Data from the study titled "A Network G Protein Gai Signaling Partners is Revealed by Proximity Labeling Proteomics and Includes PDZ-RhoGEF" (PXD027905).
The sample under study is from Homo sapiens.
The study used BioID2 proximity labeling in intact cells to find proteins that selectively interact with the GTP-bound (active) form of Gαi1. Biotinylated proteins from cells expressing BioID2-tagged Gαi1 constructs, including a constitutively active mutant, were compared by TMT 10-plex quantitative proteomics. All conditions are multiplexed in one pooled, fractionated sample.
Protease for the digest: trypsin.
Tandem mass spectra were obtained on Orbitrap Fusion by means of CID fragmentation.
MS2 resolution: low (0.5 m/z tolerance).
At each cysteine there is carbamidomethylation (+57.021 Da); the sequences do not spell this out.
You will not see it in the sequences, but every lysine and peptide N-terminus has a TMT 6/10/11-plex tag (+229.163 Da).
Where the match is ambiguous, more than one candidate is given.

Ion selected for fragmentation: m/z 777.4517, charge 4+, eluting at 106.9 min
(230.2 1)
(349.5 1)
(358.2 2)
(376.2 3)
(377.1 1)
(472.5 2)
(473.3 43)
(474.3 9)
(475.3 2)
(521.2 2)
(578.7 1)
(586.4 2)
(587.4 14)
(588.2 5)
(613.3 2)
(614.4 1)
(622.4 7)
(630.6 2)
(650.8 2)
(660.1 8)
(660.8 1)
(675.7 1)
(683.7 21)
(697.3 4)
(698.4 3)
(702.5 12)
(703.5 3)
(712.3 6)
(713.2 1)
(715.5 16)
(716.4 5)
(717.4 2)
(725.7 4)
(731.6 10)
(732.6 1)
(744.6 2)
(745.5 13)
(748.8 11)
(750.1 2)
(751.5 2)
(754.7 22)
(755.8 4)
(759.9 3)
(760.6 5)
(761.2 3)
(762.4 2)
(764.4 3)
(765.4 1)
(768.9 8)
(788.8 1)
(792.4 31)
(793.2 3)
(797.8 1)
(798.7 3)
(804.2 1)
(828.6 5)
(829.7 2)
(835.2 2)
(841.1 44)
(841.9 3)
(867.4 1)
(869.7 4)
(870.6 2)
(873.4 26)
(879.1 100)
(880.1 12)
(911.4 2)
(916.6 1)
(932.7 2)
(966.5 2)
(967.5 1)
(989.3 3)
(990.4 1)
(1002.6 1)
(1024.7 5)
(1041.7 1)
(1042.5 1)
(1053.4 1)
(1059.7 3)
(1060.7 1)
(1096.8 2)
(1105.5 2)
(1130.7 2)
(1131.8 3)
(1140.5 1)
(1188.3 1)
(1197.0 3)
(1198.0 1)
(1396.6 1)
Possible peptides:
* KPQDLAHTGISSGLIAGSSIQNPK [high]
Modified residues: only the fixed ones | Formula: C128[13C]12H235N34[15N]3O41 | Bond coverage: 9 of 23 | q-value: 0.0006 | Measured neutral mass: 3105.778 Da | Order not fixed by the main ion series: K1-L14, Q21-N22
Fragment matches: y1 = 376.2 | y1 iso1 = 377.1 | y2 = 473.3 | y2 iso1 = 474.3 | y3 or b1 = 587.4 | b15³⁺ or y18-H2O³⁺ = 660.1 | b16³⁺ = 683.7 | b17³⁺ = 702.5 | y4 = 715.5 | y4 iso1 = 716.4 | b18³⁺ = 731.6 | y5 = 828.6 | y5 iso1 = 829.7 | y23³⁺ or b21³⁺ = 841.1 | b22³⁺ = 879.1 | b14²⁺ = 932.7 | b15²⁺ = 989.3 | b16²⁺ = 1024.7 | y8 = 1059.7 | y8 iso1 = 1060.7 | b20²⁺ = 1197.0